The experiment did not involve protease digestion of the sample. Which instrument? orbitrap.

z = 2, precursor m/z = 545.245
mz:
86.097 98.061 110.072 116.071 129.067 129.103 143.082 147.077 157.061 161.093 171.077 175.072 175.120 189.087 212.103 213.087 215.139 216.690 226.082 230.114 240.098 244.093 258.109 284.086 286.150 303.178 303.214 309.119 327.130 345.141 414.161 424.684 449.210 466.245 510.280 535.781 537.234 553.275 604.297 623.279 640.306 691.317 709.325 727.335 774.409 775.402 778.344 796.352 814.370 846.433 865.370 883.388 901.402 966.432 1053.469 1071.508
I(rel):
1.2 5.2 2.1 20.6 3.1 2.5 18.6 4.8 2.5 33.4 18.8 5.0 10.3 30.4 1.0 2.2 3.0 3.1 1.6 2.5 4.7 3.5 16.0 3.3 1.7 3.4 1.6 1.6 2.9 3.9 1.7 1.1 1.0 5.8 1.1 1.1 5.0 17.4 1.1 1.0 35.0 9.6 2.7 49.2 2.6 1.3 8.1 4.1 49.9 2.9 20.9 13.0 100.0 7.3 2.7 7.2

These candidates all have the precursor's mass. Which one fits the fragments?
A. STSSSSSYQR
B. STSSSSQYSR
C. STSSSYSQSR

Final answer: A, STSSSSSYQR. Count the b and y ions that match: 9 for A, 7 for B and 6 for C.

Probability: 99%
What each peak is: 175.12 (y1), 303.18 (y2), 466.25 (y3), 553.28 (y4), 640.31 (y5), 727.34 (y6), 814.37 (y7), 901.40 (y8), 189.09 (b2), 286.15 (y2-NH3), 449.21 (y3-NH3), 623.28 (y5-NH3), 709.33 (y6-H2O), 796.35 (y7-H2O), 883.39 (y8-H2O), 171.08 (b2-H2O), 258.11 (b3-H2O), 345.14 (b4-H2O), 161.09 (a2), 147.08 (internal SS-CO), 157.06 (internal SS-H2O), 175.07 (internal SS)